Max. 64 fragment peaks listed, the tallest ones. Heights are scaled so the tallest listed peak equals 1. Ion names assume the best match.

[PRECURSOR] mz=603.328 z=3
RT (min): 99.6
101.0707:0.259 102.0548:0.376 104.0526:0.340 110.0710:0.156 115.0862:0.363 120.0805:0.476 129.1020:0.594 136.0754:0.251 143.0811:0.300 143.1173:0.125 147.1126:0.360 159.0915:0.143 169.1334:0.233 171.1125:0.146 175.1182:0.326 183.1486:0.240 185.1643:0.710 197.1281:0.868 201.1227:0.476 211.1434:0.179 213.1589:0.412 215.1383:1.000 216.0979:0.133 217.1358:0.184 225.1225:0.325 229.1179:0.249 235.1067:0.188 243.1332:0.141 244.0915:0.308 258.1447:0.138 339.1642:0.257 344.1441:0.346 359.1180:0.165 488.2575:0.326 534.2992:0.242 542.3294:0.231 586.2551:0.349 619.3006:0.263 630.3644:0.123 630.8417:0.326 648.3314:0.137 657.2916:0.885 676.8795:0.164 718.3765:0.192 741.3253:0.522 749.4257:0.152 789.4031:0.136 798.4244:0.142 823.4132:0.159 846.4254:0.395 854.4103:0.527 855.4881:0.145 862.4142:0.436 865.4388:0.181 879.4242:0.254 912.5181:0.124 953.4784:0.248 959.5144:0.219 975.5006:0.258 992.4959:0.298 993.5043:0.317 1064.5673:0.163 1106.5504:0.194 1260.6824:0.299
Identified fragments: 101.0707 = immonium Q, 102.0548 = immonium E, 110.0710 = immonium H, 115.0862 = a_2, 143.0811 = b_2, 175.1182 = y_1, 648.3314 = y_12++, 741.3253 = y_7, 854.4103 = y_8, 855.4881 = b_9, 953.4784 = y_9
Sequences that fit:
1) AASGLLTQLVLGEDAGHR (confidence 0.90)
Molecular formula: C77H130N24O26; Calculated mass: 1806.9588 Da; Measured neutral mass: 1806.962 Da; Stretches of unproven order: S3-L6, T7-L9, G12-H17

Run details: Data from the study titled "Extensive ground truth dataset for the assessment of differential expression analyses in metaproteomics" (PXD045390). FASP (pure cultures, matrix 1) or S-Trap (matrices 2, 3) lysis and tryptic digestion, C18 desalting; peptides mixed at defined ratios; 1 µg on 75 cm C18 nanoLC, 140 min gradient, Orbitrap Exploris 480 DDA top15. Proteins were subjected to digestion with trypsin. Instrument and fragmentation method: Orbitrap Exploris 480, HCD.